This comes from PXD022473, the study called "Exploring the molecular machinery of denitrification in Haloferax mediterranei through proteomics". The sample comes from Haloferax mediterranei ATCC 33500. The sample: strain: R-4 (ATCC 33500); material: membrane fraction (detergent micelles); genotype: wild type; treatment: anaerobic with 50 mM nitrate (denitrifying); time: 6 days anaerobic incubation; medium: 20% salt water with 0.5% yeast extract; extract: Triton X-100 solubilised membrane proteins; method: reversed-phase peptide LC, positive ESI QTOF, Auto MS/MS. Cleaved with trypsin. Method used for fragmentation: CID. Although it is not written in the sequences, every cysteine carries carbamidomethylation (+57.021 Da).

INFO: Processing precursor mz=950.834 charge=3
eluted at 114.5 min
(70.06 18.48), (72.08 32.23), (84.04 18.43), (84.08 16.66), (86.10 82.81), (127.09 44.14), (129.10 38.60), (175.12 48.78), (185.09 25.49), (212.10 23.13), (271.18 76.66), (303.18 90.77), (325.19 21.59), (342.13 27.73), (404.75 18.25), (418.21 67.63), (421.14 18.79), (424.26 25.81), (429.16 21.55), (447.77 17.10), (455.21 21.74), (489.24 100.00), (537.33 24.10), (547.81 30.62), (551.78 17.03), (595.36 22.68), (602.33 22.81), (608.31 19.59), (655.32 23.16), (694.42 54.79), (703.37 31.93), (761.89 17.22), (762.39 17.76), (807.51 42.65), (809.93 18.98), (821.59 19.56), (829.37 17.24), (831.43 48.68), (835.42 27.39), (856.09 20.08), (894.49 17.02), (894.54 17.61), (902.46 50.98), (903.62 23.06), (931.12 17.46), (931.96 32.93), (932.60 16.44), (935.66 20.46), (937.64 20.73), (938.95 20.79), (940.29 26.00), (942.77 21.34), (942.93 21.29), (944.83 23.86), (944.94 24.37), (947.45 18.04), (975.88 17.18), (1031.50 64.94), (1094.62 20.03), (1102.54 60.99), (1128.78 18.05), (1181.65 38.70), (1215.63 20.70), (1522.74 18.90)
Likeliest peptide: (+43.01)-VKPNLVLSEASPDELIAEAQTLADQR 80% or VK(+43.01)PNLVLSEASPDELIAEAQTLADQR 5% or anything else 15%
The fragments leave the site open.
Protein: Type I phosphodiesterase/nucleotide pyrophosphatase (HFX_1586, I3R4Y2)
Location: 153-178
Explained peaks (first sequence):
mz,ion
489.24,y4
303.18,y2
86.10,L/I immonium
271.18,b2
418.21,y3
1031.50,y9
1102.54,y10
694.42,b6
902.46,y8
175.12,y1
831.43,y7
127.09,b2-H2O(2+)
807.51,b7
1181.65,b11
72.08,V immonium
703.37,y6
547.81,b10(2+)
342.13,int PDE
835.42,y15(2+)
185.09,int SP
944.83,parent-H2O(3+)
212.10,int PN
602.33,y5
595.36,b5
455.21,int PDEL
325.19,int PNL
429.16,int SPDE
1215.63,y11
1094.62,b10
608.31,y11(2+)
70.06,P immonium
762.39,b14(2+) 13C
894.54,b8
761.89,b14(2+)
447.77,b8(2+)
551.78,y10(2+)
84.08,K-NH3 immonium